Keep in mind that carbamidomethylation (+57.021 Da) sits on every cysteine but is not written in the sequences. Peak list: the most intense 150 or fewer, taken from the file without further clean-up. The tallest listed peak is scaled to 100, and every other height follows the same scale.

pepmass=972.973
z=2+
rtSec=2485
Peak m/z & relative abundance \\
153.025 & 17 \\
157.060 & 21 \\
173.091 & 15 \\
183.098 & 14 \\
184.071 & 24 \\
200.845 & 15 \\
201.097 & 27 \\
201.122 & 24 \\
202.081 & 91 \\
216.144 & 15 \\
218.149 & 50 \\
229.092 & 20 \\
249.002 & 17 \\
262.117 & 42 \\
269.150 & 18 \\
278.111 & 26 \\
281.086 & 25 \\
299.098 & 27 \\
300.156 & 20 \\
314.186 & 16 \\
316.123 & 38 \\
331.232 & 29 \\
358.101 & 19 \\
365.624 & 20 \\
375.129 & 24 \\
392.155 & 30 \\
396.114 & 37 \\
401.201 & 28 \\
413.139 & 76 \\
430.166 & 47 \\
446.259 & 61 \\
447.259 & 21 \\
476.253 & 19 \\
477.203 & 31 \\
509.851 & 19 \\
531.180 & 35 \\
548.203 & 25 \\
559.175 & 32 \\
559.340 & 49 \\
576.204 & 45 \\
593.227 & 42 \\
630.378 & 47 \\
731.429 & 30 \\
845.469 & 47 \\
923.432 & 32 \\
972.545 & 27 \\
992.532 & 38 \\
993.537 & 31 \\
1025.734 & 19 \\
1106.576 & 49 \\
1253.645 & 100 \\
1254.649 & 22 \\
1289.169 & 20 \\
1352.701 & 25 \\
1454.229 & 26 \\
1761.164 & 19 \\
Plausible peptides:
  NSNNYVFNFNTALDIAK	0.99
Share of listed intensity explained: 70% | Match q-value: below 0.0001 | Protein match: Uncharacterized protein (Fjoh_0143, A5FNP2) | Taxon: Flavobacterium johnsoniae | Precursor neutral mass: 1943.931 Da | Order taken from the database: N1-S2, A16-K17
Annotation:
m/z 1253.645: y11+
m/z 202.081: b2+
m/z 413.139: b4-NH3+
m/z 446.259: y4+
m/z 218.149: y2+
m/z 559.340: y5+
m/z 1106.576: y10+
m/z 845.469: y8+
m/z 430.166: b4+
m/z 630.378: y6+
m/z 576.204: b5-NH3+
m/z 593.227: b5+
m/z 262.117: internal FN
m/z 992.532: y9+
m/z 316.123: b3+
m/z 477.203: internal NFNT
m/z 993.537: y9+ iso1
m/z 392.155: internal NNY
m/z 731.429: y7+
m/z 331.232: y3+
m/z 401.201: internal TALD
m/z 299.098: b3-NH3+
m/z 201.097: internal NN-CO
m/z 278.111: internal NY
m/z 1352.701: y12+
m/z 201.122: y2-NH3+
m/z 184.071: b2-H2O+
m/z 1254.649: y11+ iso1
m/z 447.259: y4+ iso1
m/z 300.156: internal ALD
m/z 229.092: internal NN
m/z 173.091: internal TA

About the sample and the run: Species of origin: Flavobacterium johnsoniae UW101. The sample was digested using trypsin. Acquisition was done on Orbitrap Fusion Lumos.